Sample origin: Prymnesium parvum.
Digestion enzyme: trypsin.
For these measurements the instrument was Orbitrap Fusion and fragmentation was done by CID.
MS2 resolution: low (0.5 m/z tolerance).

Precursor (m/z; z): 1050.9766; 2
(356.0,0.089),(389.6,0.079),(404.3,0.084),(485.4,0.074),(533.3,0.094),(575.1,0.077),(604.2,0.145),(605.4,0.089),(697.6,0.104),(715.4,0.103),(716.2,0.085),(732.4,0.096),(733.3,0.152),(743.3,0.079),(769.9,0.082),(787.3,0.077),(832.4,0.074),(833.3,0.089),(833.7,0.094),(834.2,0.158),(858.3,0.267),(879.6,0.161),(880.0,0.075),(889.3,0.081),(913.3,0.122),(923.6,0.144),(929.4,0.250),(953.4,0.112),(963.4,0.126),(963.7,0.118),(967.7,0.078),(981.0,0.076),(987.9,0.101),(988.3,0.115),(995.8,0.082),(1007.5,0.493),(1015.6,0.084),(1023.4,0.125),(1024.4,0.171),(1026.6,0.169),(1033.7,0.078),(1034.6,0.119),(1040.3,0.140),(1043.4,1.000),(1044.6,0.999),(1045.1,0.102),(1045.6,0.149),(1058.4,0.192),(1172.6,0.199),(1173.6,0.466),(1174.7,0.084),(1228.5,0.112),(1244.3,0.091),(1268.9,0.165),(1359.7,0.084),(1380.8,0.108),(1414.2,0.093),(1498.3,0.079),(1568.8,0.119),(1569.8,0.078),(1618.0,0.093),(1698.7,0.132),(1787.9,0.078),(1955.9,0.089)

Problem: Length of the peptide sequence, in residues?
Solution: Residues: 20.

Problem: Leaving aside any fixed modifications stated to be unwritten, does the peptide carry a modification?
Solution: No.

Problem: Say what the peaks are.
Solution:
| m/z | ion |
|---|---|
| 404.3 | y3 +QEK |
| 533.3 | y4 +E |
| 604.2 | y5 +A |
| 732.4 | y6 +Q |
| 833.3 | y7 +T |
| 1043.4 | y9 +PL |
| 1172.6 | y10 +E |
| 1015.6 | y19++ |
| 356.0 | b5 |
| 485.4 | b6 +E |
| 743.3 | b8 +EE |
| 858.3 | b9 +D |
| 929.4 | b10 +A |
| 1058.4 | b11 +E |
| 1568.8 | b16 |
| 1040.3 | b11-H2O |
| 715.4 | a8 or y6-NH3 |
| 1569.8 | b16 isotope |

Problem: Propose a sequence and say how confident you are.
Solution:
  AAAAAEEEDAEPLTQAEQEK | 99%

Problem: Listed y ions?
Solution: y3, y4, y5, y6, y7, y9, y10 and y19.